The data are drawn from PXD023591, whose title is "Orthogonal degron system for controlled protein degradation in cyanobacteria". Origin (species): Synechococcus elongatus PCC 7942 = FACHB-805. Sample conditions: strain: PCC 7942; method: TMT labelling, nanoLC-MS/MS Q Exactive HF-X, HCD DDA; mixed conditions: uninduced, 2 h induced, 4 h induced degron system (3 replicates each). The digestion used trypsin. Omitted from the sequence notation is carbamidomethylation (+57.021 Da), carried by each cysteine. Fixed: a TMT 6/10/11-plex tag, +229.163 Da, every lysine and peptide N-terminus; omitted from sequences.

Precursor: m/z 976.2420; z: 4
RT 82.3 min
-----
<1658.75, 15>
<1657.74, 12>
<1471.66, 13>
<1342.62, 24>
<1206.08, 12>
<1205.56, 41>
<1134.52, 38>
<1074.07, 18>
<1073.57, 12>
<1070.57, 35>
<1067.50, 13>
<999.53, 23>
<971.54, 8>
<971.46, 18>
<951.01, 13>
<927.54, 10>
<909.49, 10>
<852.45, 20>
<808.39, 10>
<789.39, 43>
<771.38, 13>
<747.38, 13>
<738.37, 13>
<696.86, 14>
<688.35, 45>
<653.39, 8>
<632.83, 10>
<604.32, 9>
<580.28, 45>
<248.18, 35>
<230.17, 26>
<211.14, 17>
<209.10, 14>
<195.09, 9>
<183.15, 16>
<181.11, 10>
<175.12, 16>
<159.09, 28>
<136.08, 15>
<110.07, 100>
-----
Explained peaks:
mz,ion
175.12,y(1)
580.28,y(4)
808.39,y(6)
971.46,y(7)
1134.52,y(8)
1205.56,y(9)
1342.62,y(10)
1471.66,y(11)
1657.74,y(12)
771.38,y(18)^3
688.35,b(5)
789.39,b(6)
999.53,b(8)
1070.57,b(9)
604.32,b(10)^2
632.83,b(11)^2
696.86,b(12)^2
747.38,b(13)^2
852.45,b(15)^2
1073.57,b(19)^2
738.37,b(13)-18^2
971.54,a(8)
181.11,int. AH-28
183.15,int. PI-28
195.09,int. HG
209.10,int. AH
211.14,int. PI
653.39,int. PLLTID
110.07,Imm-H
136.08,Imm-Y
159.09,Imm-W
230.17,cleaved tag
1074.07,b(19)^2 M+1
1658.75,y(12) M+1
First choice: TGNADTPIAHGQTPLLTIDVWEHAYYLDYQNR
Match confidence: 0.99
Precursor error: +2.9 ppm | Cleavages seen: 20 of 31 | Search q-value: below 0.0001 | Measured neutral mass: 3900.939 Da | Order not fixed by the main ion series: T1-D5, P7-I8, L16-D19, L27-D28, Y29-N31